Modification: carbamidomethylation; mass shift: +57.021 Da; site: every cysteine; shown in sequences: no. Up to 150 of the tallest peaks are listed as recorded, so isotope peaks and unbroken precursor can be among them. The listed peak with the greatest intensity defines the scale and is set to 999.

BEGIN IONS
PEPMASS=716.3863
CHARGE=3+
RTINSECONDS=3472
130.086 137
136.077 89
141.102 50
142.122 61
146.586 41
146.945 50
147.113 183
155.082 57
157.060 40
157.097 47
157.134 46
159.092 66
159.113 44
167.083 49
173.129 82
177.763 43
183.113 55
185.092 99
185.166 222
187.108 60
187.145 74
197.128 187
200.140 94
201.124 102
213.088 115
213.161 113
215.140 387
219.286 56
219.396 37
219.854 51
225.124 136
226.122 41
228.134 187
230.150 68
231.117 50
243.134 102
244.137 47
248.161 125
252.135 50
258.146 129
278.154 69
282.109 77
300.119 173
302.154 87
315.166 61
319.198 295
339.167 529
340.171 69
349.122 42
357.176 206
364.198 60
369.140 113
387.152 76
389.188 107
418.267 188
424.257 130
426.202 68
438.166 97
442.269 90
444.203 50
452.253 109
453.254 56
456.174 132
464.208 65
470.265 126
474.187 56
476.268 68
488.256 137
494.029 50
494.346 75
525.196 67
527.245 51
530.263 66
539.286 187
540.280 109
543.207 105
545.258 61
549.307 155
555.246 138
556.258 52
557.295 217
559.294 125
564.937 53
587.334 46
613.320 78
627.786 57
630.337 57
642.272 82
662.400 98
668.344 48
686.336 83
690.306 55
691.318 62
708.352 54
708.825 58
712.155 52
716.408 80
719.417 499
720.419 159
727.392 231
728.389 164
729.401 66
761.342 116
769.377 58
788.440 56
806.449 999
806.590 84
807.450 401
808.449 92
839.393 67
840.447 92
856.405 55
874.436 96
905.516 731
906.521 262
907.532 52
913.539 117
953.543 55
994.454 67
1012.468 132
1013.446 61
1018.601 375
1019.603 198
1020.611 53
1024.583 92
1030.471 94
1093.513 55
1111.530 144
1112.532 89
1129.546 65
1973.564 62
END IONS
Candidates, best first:
1) EINLSPDSSSVIVSGLMVATK [very high, 99%]
Formula: C92H159N23O33S
Calculated mass: 2146.1191 Da
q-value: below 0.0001
Protein match: Fibronectin (Fn1, P11276)
Residues: 1857-1877
Species: Mus musculus
Order not shown by the fragments: E1-I2, P6-D7
Interpreted peaks: 130.086 y_1-NH3, 147.113 y_1, 157.097 internal SP-CO, 159.113 internal SV-CO, 167.083 internal SP-H2O, 185.092 internal SP, 185.166 internal VI-CO, 187.108 internal SV, 200.140 internal IN-CO, 201.124 y_4-NH3^2+, 213.088 internal PD, 213.161 internal VI, 215.140 a_2, 225.124 b_2-H2O, 228.134 internal IN, 230.150 y_2-H2O, 231.117 internal MV, 243.134 b_2, 248.161 y_2, 258.146 internal SGL, 282.109 internal SPD-H2O, 300.119 internal SPD, 302.154 internal GLM, 315.166 internal NLS, 319.198 y_3, 339.167 b_3-H2O, 340.171 b_3-H2O isotope, 357.176 b_3, 387.152 internal SPDS, 389.188 internal SGLM, 418.267 y_4, 442.269 a_4, 452.253 b_4-H2O, 453.254 b_4-H2O isotope, 470.265 b_4, 474.187 internal PDSSS, 539.286 b_5-H2O, 549.307 y_5, 557.295 b_5, 662.400 y_6, 719.417 y_7, 720.419 y_7 isotope, 769.377 b_7, 788.440 y_8-H2O, 806.449 y_8, 807.450 y_8 isotope, 808.449 y_8 2nd isotope, 839.393 b_8-NH3, 856.405 b_8, 905.516 y_9, 906.521 y_9 isotope, 907.532 y_9 2nd isotope, 1012.468 b_10-H2O, 1013.446 b_10-NH3, 1018.601 y_10, 1019.603 y_10 isotope, 1020.611 y_10 2nd isotope, 1030.471 b_10, 1111.530 b_11-H2O, 1112.532 b_11-H2O isotope, 1129.546 b_11

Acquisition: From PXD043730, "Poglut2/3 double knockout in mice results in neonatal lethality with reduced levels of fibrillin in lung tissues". Sample species: Mus musculus. Peptides were generated by digestion with trypsin. Instrument: Q Exactive; fragmentation: HCD.